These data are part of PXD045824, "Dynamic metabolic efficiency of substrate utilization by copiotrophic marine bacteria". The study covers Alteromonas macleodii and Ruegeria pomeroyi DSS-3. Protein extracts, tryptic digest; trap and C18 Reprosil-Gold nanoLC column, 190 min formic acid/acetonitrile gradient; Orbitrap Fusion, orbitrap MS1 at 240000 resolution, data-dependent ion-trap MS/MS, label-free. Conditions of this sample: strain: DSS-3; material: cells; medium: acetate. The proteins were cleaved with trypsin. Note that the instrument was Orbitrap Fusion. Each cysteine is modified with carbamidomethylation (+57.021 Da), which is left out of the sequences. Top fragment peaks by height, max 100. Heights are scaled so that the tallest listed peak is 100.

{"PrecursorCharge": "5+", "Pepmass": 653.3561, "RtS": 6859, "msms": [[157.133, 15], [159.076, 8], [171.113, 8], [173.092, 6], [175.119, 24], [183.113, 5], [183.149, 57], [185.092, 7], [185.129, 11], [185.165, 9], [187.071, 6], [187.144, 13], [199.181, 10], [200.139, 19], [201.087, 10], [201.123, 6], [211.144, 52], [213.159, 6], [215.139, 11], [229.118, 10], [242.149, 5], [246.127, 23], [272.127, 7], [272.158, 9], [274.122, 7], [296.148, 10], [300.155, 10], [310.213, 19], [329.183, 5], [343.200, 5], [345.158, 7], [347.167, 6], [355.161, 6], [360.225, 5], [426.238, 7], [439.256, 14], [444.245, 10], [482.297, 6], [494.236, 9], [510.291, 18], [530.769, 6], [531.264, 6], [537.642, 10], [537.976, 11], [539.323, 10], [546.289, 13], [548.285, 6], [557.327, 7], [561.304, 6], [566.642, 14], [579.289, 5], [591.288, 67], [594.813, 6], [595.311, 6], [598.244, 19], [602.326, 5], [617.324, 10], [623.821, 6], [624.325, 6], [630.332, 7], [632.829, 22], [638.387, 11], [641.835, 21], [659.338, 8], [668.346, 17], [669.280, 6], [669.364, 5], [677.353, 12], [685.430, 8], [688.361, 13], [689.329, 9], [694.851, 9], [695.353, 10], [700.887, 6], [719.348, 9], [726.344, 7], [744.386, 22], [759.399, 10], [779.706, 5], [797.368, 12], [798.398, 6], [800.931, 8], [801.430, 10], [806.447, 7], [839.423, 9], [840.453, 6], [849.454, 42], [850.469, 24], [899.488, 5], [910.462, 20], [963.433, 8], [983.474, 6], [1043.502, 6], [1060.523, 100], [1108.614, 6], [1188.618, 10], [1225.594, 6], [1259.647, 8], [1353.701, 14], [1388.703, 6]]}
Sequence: LGTTALKPGAEGADAIVPLVEAKPIMQPFGDR (high)
Molecular formula: C146H240N38O44S
Calculated mass: 3261.7431 Da
Error: +0.3 ppm
Share of listed intensity explained: 68%
Bond coverage: 19 of 31
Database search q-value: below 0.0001
Protein match: Valine--tRNA ligase (valS, Q5LP30)
Matched peaks:
* 157.133 = int(AL-CO)
* 159.076 = int(GT)
* 171.113 = b2
* 173.092 = int(TA)
* 175.119 = y1
* 183.149 = int(PL-CO)
* 185.129 = int(AL)
* 185.165 = int(IV-CO)
* 187.071 = int(EG)
* 200.139 = int(AK)
* 201.087 = int(AE)
* 201.123 = int(VE-CO)
* 211.144 = int(PL)
* 213.159 = int(IV)
* 229.118 = int(VE)
* 272.158 = b3
* 296.148 = y5^2
* 300.155 = int(DAI)
* 310.213 = int(IVP)
* 329.183 = int(EAK)
* 347.167 = y3
* 355.161 = int(PGAE)
* 426.238 = b5-H2O
* 439.256 = int(PLVE)
* 444.245 = b5
* 494.236 = y4
* 510.291 = int(PLVEA)
* 530.769 = y9^2
* 539.323 = b6-H2O
* 557.327 = b6
* 566.642 = y15^3
* 591.288 = y5
* 594.813 = y10^2
* 595.311 = y10^2 13C
* 630.332 = y11^2
* 632.829 = b14-H2O^2
* 638.387 = int(PLVEAK)
* 641.835 = b14^2
* 668.346 = b15-H2O^2
* 677.353 = b15^2
* 685.430 = b7
* 694.851 = y12^2
* 695.353 = y12^2 13C
* 719.348 = y6
* 744.386 = y13^2
* 800.931 = y14^2
* 801.430 = y14^2 13C
* 840.453 = y15-H2O^2
* 849.454 = y15^2
* 1043.502 = y9-NH3
* 1060.523 = y9
* 1188.618 = y10
* 1259.647 = y11
* 1353.701 = b15
* 1388.703 = y12